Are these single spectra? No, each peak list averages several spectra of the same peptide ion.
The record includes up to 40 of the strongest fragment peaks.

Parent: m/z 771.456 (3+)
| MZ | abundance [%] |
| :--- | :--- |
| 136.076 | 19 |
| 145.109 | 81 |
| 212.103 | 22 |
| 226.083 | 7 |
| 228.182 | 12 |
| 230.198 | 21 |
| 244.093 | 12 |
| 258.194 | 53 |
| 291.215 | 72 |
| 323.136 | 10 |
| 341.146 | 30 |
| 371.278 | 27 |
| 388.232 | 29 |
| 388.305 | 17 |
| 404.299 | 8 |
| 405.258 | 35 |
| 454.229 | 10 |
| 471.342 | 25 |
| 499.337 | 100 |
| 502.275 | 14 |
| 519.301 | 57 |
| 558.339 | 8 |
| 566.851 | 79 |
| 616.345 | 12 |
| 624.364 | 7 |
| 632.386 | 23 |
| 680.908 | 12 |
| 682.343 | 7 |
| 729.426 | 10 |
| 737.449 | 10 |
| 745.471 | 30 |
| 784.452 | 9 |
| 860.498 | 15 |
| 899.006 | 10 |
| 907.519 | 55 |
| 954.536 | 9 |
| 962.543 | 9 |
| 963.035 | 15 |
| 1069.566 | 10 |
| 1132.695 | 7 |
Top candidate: (+144.10)-LIQPNEILDK(+144.10)DLINNK(+144.10) [secure, 99%]
Share of listed intensity explained: 91%
Peaks accounted for:
145.109 whole tag
212.103 internal PN
226.083 internal NE-18
230.198 a1
244.093 internal NE
258.194 b1
291.215 y1
323.136 internal PNE-18
341.146 internal PNE
371.278 b2
388.232 y2-17
405.258 y2
454.229 internal PNEI
471.342 a3
499.337 b3
502.275 y3-17
519.301 y3
558.339 y7-17(2+)
566.851 y7(2+)
616.345 internal LDK(+144.10)D
624.364 y8(2+)
632.386 y4
680.908 y9(2+)
682.343 internal PNEILD
737.449 y10(2+)
745.471 y5
784.452 b11(2+)
860.498 y6
899.006 y13-17(2+)
907.519 y13(2+)
962.543 y14-18(2+)
963.035 y14-17(2+)
1132.695 y7

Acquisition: Taxon: Plasmodium falciparum. Which fragmentation method? HCD.